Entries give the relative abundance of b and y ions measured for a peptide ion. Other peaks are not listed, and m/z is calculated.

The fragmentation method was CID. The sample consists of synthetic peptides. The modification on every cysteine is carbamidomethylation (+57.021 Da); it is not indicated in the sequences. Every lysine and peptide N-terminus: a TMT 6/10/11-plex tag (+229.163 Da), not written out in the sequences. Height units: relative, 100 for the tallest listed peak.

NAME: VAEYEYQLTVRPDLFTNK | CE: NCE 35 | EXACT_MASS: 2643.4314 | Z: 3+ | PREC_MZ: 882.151
m/z (Th)  RA  ion
329.239  10  b1
376.276  5  y1
400.276  6  b2
490.319  5  y2
529.318  13  b3
532.303  1  y7(2+)
591.366  8  y3
610.353  2  y8(2+)
659.888  3  y9(2+)
692.382  6  b4
710.411  5  y10(2+)
738.435  7  y4
766.954  5  y11(2+)
791.427  25  b11(2+)
821.424  28  b5
830.983  3  y12(2+)
839.954  1  b12(2+)
851.519  65  y5
897.467  100  b13(2+)
912.514  16  y13(2+)
954.009  6  b14(2+)
966.546  2  y6
977.036  8  y14(2+)
984.488  6  b6
1027.543  5  b15(2+)
1058.568  35  y15(2+)
1063.599  29  y7
1078.067  3  b16(2+)
1112.546  9  b7
1123.089  9  y16(2+)
1135.089  5  b17(2+)
1158.607  67  y17(2+)
1219.700  1  y8
1225.630  7  b8
1318.768  2  y9
1326.678  2  b9
1419.816  1  y10
1425.746  1  b10
1793.927  1  b13

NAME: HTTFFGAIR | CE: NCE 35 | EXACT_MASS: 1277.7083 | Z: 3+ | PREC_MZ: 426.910
m/z (Th)  RA  ion
175.119  6  y1
184.118  1  b1(2+)
234.642  4  b2(2+)
282.169  16  y5(2+)
285.166  18  b3(2+)
288.203  3  y2
355.703  19  y6(2+)
359.240  29  y3
367.229  12  b1
406.227  100  y7(2+)
416.262  68  y4
456.751  4  y8(2+)
460.745  8  b6(2+)
468.277  4  b2
496.264  3  b7(2+)
552.806  1  b8(2+)
563.330  54  y5
569.324  20  b3
710.398  31  y6
716.393  17  b4
811.446  1  y7

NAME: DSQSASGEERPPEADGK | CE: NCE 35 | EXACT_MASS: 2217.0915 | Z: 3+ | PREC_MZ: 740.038
m/z (Th)  RA  ion
345.197  6  b1
376.276  2  y1
432.229  5  b2
433.297  51  y2
471.758  4  y7(2+)
548.324  4  y3
549.809  8  y8(2+)
560.288  3  b3
614.330  19  y9(2+)
619.361  7  y4
638.802  16  b10(2+)
647.320  3  b4
678.852  2  y10(2+)
687.328  4  b11(2+)
707.362  12  y11(2+)
718.357  8  b5
750.878  1  y12(2+)
786.397  6  y13(2+)
800.376  12  b13(2+)
805.389  3  b6
829.913  5  y14(2+)
835.895  5  b14(2+)
845.457  5  y6
862.410  2  b7
893.408  100  b15(2+)
937.458  12  y16(2+)
942.509  14  y7
991.453  16  b8
1120.496  5  b9
1276.597  1  b10

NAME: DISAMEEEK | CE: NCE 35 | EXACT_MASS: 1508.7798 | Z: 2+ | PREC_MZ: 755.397
m/z (Th)  RA  ion
345.197  76  b1
376.276  51  y1
458.281  42  b2
505.318  56  y2
545.313  41  b3
616.350  54  b4
634.361  65  y3
747.391  39  b5
763.404  25  y4
876.433  70  b6
894.444  59  y5
965.481  46  y6
1005.476  56  b7
1052.513  100  y7
1134.519  52  b8
1165.597  62  y8

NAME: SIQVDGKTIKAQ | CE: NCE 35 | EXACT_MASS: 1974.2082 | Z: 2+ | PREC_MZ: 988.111
m/z (Th)  RA  ion
317.202  2  b1
430.286  8  b2
558.345  22  b3
573.884  1  y6(2+)
575.371  11  y3
593.863  6  b7(2+)
602.395  65  y7(2+)
644.387  5  b8(2+)
657.413  9  b4
659.908  4  y8(2+)
688.456  6  y4
700.929  2  b9(2+)
709.443  3  y9(2+)
772.440  100  b5
773.472  31  y10(2+)
789.503  9  y5
829.462  8  b6
830.014  3  y11(2+)
879.558  84  b10(2+)
915.077  76  b11(2+)
1146.761  2  y6
1186.720  15  b7
1203.782  86  y7
1287.767  5  b8
1318.809  13  y8
1400.851  11  b9
1417.878  9  y9
1545.937  5  y10
1659.021  3  y11

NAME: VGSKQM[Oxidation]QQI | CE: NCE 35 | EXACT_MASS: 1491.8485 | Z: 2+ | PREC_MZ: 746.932
m/z (Th)  RA  ion
260.160  1  y2
329.239  16  b1
386.260  5  b2
388.219  1  y3
415.779  3  b4(2+)
473.292  4  b3
479.808  11  b5(2+)
535.254  2  y4
553.326  6  b6(2+)
554.305  5  y7(2+)
582.816  1  y8(2+)
617.355  36  b7(2+)
663.313  2  y5
681.384  100  b8(2+)
830.550  7  b4
958.609  9  b5
1020.571  2  y6
1105.644  5  b6
1107.603  3  y7
1164.624  22  y8
1233.703  3  b7

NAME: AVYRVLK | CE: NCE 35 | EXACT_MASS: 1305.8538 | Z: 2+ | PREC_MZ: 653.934
m/z (Th)  RA  ion
301.207  39  b1
360.224  11  b4(2+)
372.768  15  y4(2+)
376.276  100  y1
400.276  32  b2
409.758  8  b5(2+)
454.300  6  y5(2+)
466.300  21  b6(2+)
489.360  54  y2
563.339  20  b3
588.428  66  y3
719.440  30  b4
744.529  18  y4
818.509  18  b5
907.593  30  y5
931.593  46  b6
1006.661  31  y6

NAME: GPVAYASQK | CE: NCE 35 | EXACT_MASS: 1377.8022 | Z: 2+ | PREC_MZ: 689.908
m/z (Th)  RA  ion
287.192  31  b1
331.705  2  y4(2+)
376.276  43  y1
384.244  4  b2
483.313  53  b3
498.290  1  y7(2+)
504.334  24  y2
546.816  8  y8(2+)
554.350  80  b4
591.366  63  y3
662.403  86  y4
717.413  63  b5
788.450  41  b6
825.467  100  y5
875.482  21  b7
896.504  68  y6
995.572  8  y7
1003.541  27  b8
1092.625  57  y8